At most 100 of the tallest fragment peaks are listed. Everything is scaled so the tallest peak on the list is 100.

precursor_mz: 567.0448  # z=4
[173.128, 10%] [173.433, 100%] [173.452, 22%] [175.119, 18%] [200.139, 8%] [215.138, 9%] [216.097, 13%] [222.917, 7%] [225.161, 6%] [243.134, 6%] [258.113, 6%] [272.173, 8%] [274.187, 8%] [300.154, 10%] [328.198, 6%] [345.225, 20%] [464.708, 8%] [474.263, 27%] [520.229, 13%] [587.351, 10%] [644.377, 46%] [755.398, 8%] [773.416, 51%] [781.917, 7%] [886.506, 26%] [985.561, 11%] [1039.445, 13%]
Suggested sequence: M[+15.9949]KQEYGASQIQVLEGLEAVR - 99%
Theoretical neutral mass: 2264.1471 Da
Mass error: +1.3 ppm
Source protein: DNA gyrase subunit B (gyrB, Q18C89)
Protein positions: 1-20
Order not shown by the fragments: M1-Q9, I10-Q11
Peak identities:
m/z 175.119: y1
m/z 215.138: internal-LE-28
m/z 216.097: internal-SQ
m/z 243.134: internal-LE
m/z 274.187: y2
m/z 300.154: internal-LEG
m/z 328.198: y3-17
m/z 345.225: y3
m/z 474.263: y4
m/z 520.229: b9^2+
m/z 587.351: y5
m/z 644.377: y6
m/z 755.398: y7-18
m/z 773.416: y7
m/z 886.506: y8
m/z 985.561: y9
m/z 1039.445: b9

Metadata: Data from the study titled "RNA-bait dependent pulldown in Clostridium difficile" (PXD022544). The analysed material came from Clostridioides difficile 630. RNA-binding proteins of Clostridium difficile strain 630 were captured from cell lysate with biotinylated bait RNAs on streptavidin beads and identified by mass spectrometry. Conditions of this sample: strain: 630; material: cell lysate; extract: RNA-bait pull-down eluate (streptavidin beads). The protease used was trypsin. For these measurements the instrument was Orbitrap Fusion and fragmentation was done by HCD.